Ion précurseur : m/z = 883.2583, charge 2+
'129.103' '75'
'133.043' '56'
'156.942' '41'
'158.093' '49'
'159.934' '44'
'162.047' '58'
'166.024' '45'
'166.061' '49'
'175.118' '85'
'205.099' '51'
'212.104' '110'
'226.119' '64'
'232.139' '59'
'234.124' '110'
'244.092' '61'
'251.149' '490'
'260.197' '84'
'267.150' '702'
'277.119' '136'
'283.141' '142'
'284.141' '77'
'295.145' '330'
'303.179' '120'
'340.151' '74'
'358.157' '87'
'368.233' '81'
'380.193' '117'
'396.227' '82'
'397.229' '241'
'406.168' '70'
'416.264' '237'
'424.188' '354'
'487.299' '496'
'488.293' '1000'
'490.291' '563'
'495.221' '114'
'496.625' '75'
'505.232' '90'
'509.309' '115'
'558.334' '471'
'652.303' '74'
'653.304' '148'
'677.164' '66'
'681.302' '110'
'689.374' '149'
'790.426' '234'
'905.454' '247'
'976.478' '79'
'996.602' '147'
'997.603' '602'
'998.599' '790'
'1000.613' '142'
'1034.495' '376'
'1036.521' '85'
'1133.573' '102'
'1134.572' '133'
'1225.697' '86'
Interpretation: unidentified
Observed mass: 1764.502 Da

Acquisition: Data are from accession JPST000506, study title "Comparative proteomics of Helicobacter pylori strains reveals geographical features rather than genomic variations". The sample: organism: Helicobacter pylori. The protease used was trypsin.